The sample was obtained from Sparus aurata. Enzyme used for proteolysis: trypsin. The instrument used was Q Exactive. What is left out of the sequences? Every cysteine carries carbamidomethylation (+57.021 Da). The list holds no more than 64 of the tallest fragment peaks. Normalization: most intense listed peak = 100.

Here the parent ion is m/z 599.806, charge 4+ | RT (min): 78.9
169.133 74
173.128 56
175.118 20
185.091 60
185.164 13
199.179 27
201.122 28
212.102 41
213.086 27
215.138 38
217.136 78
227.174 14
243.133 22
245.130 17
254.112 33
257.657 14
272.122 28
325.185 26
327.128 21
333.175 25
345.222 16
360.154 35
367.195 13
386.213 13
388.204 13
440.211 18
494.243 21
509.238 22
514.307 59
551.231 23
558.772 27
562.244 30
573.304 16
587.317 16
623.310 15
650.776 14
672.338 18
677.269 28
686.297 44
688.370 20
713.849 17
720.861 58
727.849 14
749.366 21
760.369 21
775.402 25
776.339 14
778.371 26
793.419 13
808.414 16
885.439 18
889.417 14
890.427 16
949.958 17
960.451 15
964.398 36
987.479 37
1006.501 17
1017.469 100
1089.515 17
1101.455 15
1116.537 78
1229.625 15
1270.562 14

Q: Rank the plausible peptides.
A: {"SPSILETLTHTQTPDSSSPNRK": 0.99}

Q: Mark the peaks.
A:
* 514.307 = y4
* 257.657 = y4++
* 688.370 = y6
* 775.402 = y7
* 388.204 = y7++
* 890.427 = y8
* 987.479 = y9
* 494.243 = y9++
* 727.849 = y13++
* 778.371 = y14++
* 885.439 = y16++
* 949.958 = y17++
* 1006.501 = y18++
* 185.091 = b2
* 272.122 = b3
* 254.112 = b3-H2O
* 367.195 = b4-H2O
* 1116.537 = b21-H2O++
Looks chimeric with: IMDPNIVGAEHYDVAR, 3+, precursor 600.63. Ions: y1 175.118, b2 245.130, y3 345.222, b3 360.154, y5 623.310, y6 760.369, y7 889.417, y8 960.451, y9 1017.469, y11 1229.625